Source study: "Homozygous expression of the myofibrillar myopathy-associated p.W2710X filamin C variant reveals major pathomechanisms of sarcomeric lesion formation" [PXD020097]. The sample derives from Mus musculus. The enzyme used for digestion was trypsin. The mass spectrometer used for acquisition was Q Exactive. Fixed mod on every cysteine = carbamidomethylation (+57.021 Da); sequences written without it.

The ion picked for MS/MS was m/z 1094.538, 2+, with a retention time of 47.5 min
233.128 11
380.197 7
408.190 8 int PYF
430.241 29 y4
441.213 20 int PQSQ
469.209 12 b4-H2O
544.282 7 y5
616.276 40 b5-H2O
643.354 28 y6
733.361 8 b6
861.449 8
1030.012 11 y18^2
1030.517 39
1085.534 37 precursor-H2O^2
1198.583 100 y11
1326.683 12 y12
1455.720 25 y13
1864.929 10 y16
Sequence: EPPYFVEKPQSQDVNPGTR (90%)
Calculated mass: 2187.0596 Da | Matched intensity: 84% | Bonds covered: 8 of 18 | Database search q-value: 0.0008 | Protein match: Titin (Ttn, A2ASS6) | Residues: 5654-5672 | Protein's organism: Mus musculus | Residues whose order the peaks leave open: Y4-V6, P9-D13, P16-R19